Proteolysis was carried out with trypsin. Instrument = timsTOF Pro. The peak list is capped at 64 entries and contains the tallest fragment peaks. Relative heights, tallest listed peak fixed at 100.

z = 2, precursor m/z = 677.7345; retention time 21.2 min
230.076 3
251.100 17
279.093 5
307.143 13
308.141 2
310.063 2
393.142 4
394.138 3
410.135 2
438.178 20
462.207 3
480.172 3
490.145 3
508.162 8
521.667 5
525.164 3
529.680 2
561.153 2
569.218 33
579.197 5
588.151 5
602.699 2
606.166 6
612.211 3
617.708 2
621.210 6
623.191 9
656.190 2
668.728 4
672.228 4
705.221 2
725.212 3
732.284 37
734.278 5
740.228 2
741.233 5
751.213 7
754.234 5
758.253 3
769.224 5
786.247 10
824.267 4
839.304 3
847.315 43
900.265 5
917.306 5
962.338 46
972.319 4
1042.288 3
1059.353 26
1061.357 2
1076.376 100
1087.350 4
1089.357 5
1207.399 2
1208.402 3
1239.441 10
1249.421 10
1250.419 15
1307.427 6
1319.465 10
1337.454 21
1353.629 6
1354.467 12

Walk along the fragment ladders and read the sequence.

A neutral mass of 1353.454 Da follows from the precursor at m/z 677.7345 with charge 2+.

Starting from water plus a proton (19.018), the y series reads from the C-terminus:
y2 307.143: +288.125 = tentatively C(+57.02) + K, order unknown
y3 438.178: +131.035 = M
y4 569.218: +131.040 = M
y5 732.284: +163.066 = Y
y6 847.315: +115.031 = D
y7 962.338: +115.023 = D
y8 1076.376: +114.038 = N
y9 1239.441: +163.065 = Y
Last y ion to whole peptide (MH+): 115.02 = D

Start at 1.007 (a proton) and follow the b series from the N-terminus:
b2 279.093: +278.086 = tentatively D + Y, or M + M(+15.99), order unknown
b3 393.142: +114.049 = N
b4 508.162: +115.020 = D
b5 623.191: +115.029 = D
b6 786.247: +163.056 = Y
b7 917.306: +131.059 = M
Delta mass, final b ion to full peptide (MH+ minus water): 419.15 = an unresolved gap

These steps get as far as DYNDDYMM(288.125 Da), leaving the gaps open.

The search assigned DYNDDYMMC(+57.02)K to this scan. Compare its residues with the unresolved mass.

C(+57.02)K accounts for the 288.125 gap (calc. 288.126).
Total: 1353.468 Da calculated, 1353.454 Da from the precursor.

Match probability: 99%
Interpreted peaks:
307.143 y2
438.178 y3
569.218 y4
732.284 y5
847.315 y6
962.338 y7
1076.376 y8
1239.441 y9
279.093 b2
393.142 b3
508.162 b4
623.191 b5
786.247 b6
917.306 b7
1059.353 y8-NH3
529.680 y8-H2O^2
490.145 b4-H2O
606.166 b5-NH3
769.224 b6-NH3
900.265 b7-NH3
251.100 a2
480.172 a4
668.728 p-H2O^2
1354.467 p
230.076 internal ND
410.135 internal DYM
525.164 internal DDYM